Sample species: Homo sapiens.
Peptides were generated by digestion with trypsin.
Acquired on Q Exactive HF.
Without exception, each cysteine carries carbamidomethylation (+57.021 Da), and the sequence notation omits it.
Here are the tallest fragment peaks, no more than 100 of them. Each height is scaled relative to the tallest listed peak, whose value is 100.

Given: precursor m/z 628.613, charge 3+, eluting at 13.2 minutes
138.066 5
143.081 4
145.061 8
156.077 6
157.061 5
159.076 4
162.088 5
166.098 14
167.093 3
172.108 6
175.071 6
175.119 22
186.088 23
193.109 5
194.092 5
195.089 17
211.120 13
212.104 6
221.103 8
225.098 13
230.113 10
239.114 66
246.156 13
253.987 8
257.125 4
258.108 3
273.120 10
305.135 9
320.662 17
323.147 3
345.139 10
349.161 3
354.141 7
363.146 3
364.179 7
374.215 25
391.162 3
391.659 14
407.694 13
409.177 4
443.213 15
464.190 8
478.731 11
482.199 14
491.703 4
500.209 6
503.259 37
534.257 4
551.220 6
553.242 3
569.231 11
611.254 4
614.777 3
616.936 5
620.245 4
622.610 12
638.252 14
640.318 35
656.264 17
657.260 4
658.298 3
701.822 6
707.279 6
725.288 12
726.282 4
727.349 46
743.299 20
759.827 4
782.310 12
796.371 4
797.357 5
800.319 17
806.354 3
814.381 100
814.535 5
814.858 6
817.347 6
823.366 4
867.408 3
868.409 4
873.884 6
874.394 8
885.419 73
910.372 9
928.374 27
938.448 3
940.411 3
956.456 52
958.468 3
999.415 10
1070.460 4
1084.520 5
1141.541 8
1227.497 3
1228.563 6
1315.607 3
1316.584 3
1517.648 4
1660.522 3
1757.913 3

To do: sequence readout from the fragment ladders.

The precursor at m/z 628.613, charge 3+, has a neutral mass of 1882.817 Da.

In the y series, reading runs from the C-terminus and begins at water plus a proton (19.018):
y1 175.119: +156.101 = R
y2 246.156: +71.037 = A
y3 374.215: +128.059 = Q
y4 503.259: +129.044 = E
y5 640.318: +137.059 = H
y6 727.349: +87.031 = S
y7 814.381: +87.032 = S
y8 885.419: +71.038 = A
y9 956.456: +71.037 = A
y10 1084.520: +128.064 = Q
y11 1141.541: +57.021 = G
y12 1228.563: +87.022 = S
y13 1315.607: +87.044 = S
y15 1517.648: +202.041 = a gap that could be D + S
Whole peptide (MH+) minus the last y ion: 366.18 = an open gap

The b series goes from the N-terminus, and its starting value is a proton (1.007):
b2 239.114: +238.107 = a gap that could be H + T
b4 482.199: +243.085 = a gap that could be D + Q, or E + N, or G + W
b5 569.231: +87.032 = S
b6 656.264: +87.033 = S
b7 743.299: +87.035 = S
b8 800.319: +57.020 = G
b9 928.374: +128.055 = Q
b10 999.415: +71.041 = A
b11 1070.460: +71.045 = A

Given the precursor mass, the b ion at 239.114 and the y ion at 1517.648 break bonds that are 128.07 apart: Q
Given the precursor mass, the b ion at 482.199 and the y ion at 1517.648 break bonds that are 115.02 apart: maybe D

Reading, N- to C-terminus: [238.107]Q[115.02]SSSGQAASSHEQAR (unresolved stretches are given as masses).

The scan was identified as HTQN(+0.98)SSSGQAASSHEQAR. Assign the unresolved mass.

Gap 238.107 -> HT (238.107)
Gap 115.02 -> N(+0.98) (115.027)
Total: 1882.815 Da calculated, 1882.817 Da from the precursor.

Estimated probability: 98%
Ions assigned: internal AA (143.081), internal SG (145.061), internal SS-H2O (157.061), internal AS (159.076), internal SS (175.071), y1 (175.119), internal GQ (186.088), a2 (211.120), internal TQ-H2O (212.104), b2-H2O (221.103), internal SH (225.098), internal TQ (230.113), b2 (239.114), y2 (246.156), internal GQA (257.125), internal EQ (258.108), internal SGQ (273.120), y5++ (320.662), internal TQN(+0.98) (345.139), b3-H2O (349.161), internal SHE (354.141), b7-H2O++ (363.146), y6++ (364.179), y3 (374.215), b8-H2O++ (391.659), y7++ (407.694), y8++ (443.213), b4-H2O (464.190), y9++ (478.731), b4 (482.199), b10-NH3++ (491.703), b10++ (500.209), y4 (503.259), b5-H2O (551.220), b5 (569.231), precursor-H2O+++ (622.610), b6-H2O (638.252), y5 (640.318), b6 (656.264), y13++ (658.298), y14++ (701.822), b7-H2O (725.288), y6 (727.349), b7 (743.299), b8-H2O (782.310), y7-H2O (796.371), y7-NH3 (797.357), b8 (800.319), y7 (814.381), y16-NH3++ (814.858), y16++ (823.366), y8-H2O (867.408), y17++ (873.884), y8 (885.419), b9-H2O (910.372), b9 (928.374), y9-H2O (938.448), y9 (956.456), b10 (999.415), b11 (1070.460), y10 (1084.520), y11 (1141.541), b13-NH3 (1227.497), y12 (1228.563), y13 (1315.607), y15 (1517.648)